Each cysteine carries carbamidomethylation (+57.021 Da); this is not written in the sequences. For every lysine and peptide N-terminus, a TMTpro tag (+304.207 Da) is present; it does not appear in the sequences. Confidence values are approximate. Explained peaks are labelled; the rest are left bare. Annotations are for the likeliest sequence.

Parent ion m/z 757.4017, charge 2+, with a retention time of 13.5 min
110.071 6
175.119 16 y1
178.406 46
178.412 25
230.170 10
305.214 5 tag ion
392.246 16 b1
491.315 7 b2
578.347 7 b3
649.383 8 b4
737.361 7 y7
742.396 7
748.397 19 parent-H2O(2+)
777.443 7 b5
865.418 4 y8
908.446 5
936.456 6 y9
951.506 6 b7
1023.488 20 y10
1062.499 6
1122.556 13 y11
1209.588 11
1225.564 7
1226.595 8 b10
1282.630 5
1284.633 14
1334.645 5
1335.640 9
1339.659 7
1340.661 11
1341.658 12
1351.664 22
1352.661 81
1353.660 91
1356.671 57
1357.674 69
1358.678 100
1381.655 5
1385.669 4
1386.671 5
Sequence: SVSAQSSMSGIR [99%]
Modifications: only the fixed ones | Precursor mass error: -0.2 ppm | Protein match: Diphosphoinositol polyphosphate phosphohydrolase 1 (NUDT3, O95989) | Measured neutral mass: 1512.789 Da | Peptide ends: one end was not made by the enzyme

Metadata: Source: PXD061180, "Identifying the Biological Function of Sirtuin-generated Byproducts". The specimen is from Homo sapiens. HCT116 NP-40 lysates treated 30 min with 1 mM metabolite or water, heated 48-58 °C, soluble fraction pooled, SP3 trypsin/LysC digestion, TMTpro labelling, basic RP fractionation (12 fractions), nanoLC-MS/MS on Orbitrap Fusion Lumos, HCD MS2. The sample: strain: HCT116; material: cell lysate; extract: soluble fraction after 48-58 °C heat gradient; multiplexed treatments: water control, O-acetyl-ADP-ribose, ADP-ribose, nicotinamide, NAD, AMP (1 mM each). Digestion of the proteins employed trypsin. Instrument: Orbitrap Fusion Lumos, HCD.